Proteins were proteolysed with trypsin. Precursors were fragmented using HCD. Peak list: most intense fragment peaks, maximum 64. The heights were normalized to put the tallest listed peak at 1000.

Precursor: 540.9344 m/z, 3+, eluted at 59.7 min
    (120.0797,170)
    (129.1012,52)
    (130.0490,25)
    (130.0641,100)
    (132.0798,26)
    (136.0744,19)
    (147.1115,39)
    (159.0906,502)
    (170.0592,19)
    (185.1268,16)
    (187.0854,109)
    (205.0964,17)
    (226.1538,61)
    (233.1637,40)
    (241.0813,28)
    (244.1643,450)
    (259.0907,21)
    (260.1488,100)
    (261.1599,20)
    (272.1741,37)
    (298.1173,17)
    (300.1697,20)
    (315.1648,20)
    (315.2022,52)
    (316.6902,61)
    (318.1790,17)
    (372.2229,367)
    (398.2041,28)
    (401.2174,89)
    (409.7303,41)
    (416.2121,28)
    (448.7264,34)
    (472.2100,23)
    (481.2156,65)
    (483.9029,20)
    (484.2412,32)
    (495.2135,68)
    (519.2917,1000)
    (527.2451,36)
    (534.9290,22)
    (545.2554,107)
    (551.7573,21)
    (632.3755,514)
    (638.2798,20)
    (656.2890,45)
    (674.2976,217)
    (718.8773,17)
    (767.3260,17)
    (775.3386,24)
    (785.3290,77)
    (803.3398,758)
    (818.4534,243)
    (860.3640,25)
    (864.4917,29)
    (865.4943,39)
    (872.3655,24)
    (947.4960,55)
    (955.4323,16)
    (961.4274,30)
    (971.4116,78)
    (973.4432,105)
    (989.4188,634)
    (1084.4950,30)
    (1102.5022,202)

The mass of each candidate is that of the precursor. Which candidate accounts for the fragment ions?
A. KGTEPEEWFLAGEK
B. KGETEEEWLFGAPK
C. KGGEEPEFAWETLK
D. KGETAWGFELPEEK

Select B (KGETEEEWLFGAPK). Compare the matched b and y ions: 2 for A, 20 for B, 1 for C and 3 for D.

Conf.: high, 99%
Ions assigned: y1 147.1115 | y2 244.1643 | y3 315.2022 | y4 372.2229 | y5 519.2917 | y5^2+ 260.1488 | y6 632.3755 | y6^2+ 316.6902 | y7 818.4534 | y7^2+ 409.7303 | y8 947.4960 | b3 315.1648 | b4 416.2121 | b5 545.2554 | b6 674.2976 | b7 803.3398 | b8 989.4188 | b8^2+ 495.2135 | b9 1102.5022 | b9^2+ 551.7573 | y1-H2O 129.1012 | y2-H2O 226.1538 | y7-NH3^2+ 401.2174 | b4-H2O 398.2041 | b5-H2O 527.2451 | b6-H2O 656.2890 | b7-H2O 785.3290 | b8-H2O 971.4116 | b9-H2O 1084.4950 | a8 961.4274 | p-H2O^3+ 534.9290 | internal FG 205.0964 | internal LF-CO 233.1637 | internal EE-H2O 241.0813 | internal EE 259.0907 | internal LF 261.1599 | internal WL-CO 272.1741 | internal WL 300.1697 | internal LFG 318.1790 | F immonium 120.0797 | W immonium 159.0906